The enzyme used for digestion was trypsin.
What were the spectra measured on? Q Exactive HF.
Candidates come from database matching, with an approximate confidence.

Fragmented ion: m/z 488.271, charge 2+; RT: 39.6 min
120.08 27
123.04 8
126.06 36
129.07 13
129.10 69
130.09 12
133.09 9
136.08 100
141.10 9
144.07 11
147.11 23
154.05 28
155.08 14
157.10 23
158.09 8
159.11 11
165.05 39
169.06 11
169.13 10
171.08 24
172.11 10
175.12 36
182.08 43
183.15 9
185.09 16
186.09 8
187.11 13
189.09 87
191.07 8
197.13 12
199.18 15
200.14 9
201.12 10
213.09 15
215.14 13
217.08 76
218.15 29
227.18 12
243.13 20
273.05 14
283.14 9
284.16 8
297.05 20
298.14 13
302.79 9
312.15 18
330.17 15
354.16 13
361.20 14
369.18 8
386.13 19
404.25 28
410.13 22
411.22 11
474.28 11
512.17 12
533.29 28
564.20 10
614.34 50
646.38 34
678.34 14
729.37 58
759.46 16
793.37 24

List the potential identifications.
1. SEILESVAK | 99%

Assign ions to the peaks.
129.10 (y1-H2O), 130.09 (y1-NH3), 147.11 (y1), 189.09 (a2), 200.14 (y2-H2O), 201.12 (y2-NH3), 217.08 (b2), 218.15 (y2), 312.15 (b3-H2O), 330.17 (b3), 404.25 (y4), 533.29 (y5), 646.38 (y6), 759.46 (y7)